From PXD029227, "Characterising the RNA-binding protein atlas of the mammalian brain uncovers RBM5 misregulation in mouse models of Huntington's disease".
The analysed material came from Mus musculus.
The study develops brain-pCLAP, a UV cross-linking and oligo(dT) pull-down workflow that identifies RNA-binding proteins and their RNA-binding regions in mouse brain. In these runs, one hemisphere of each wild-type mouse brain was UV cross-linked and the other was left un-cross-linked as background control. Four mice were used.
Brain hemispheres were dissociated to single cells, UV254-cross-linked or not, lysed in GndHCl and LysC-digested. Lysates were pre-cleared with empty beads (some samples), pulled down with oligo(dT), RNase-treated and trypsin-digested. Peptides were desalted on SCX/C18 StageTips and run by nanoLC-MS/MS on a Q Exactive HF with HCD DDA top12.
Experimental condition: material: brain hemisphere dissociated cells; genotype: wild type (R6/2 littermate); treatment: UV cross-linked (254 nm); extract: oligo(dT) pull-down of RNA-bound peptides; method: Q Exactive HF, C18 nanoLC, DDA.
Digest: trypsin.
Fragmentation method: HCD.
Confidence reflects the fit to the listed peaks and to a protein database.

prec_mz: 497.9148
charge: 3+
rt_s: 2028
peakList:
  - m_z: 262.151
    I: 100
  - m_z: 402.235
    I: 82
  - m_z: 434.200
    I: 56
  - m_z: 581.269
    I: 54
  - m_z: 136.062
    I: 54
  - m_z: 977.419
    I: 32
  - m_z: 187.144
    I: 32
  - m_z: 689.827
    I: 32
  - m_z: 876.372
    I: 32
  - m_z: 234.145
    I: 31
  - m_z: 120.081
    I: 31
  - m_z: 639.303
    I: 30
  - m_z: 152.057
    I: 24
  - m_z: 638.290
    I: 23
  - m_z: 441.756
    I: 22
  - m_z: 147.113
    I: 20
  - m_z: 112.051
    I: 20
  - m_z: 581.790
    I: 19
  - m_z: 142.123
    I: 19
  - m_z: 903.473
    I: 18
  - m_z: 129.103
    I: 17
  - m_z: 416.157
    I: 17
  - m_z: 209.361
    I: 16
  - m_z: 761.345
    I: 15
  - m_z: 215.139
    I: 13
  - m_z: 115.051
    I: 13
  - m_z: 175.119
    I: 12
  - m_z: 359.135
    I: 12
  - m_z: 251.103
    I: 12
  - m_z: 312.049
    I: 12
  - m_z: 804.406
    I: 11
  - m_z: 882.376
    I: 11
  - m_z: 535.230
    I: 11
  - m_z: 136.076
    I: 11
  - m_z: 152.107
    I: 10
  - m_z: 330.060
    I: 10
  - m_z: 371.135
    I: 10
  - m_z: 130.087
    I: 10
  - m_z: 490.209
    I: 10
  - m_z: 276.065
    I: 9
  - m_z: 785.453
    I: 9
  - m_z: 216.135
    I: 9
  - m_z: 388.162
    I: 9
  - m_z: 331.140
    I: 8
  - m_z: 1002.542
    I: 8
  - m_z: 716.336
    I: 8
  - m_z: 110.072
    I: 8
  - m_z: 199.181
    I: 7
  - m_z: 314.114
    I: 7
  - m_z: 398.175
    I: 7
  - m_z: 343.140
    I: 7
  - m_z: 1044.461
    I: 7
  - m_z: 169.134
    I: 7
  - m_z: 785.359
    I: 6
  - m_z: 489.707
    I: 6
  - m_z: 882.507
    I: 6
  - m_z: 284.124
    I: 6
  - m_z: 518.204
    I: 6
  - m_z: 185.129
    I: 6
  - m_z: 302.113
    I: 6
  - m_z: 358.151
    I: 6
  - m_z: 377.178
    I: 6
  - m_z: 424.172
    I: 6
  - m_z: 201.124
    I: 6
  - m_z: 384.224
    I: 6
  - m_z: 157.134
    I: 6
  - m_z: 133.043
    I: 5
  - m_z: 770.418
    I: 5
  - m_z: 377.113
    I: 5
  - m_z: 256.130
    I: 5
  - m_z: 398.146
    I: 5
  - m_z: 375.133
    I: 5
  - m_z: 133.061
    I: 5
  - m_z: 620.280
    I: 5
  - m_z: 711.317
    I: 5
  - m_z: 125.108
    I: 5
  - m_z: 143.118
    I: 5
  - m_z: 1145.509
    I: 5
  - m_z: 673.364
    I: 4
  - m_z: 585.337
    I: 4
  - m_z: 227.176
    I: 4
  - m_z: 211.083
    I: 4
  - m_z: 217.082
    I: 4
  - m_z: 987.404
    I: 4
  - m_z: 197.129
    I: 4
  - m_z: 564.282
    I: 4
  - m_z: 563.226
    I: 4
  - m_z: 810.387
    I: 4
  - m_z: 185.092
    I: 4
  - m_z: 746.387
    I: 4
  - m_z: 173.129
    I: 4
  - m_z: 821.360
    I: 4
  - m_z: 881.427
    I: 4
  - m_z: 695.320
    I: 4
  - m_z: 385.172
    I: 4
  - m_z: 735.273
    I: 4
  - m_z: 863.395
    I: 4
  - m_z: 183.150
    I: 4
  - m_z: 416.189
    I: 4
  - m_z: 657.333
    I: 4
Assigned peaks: y4 (402.235) | a2 (187.144) | y12^2 (689.827) | y2 (234.145) | y11^2 (639.303) | y1 (147.113) | y10^2 (581.790) | y8 (903.473) | y1-H2O (129.103) | b2 (215.139) | y7 (804.406) | y1-NH3 (130.087) | y2-H2O (216.135) | y9 (1002.542) | DPA internal (284.124) | y4-H2O (384.224) | immonium C(cam) (133.043) | TDC(+57.02) internal (377.113) | PAS internal (256.130) | DC(+57.02)V internal (375.133) | y6 (673.364) | b2-H2O (197.129)
Rank 1: LTDC(+57.02)VVMRDPASK
How sure: secure
Runners-up: nothing close
Mods: carbamidomethylation on C4 | Calculated monoisotopic mass: 1490.7221 Da | Mass error: +0.3 ppm | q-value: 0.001 | Protein: Heterogeneous nuclear ribonucleoproteins A2/B1 (Hnrnpa2b1, O88569) | Location: 47-59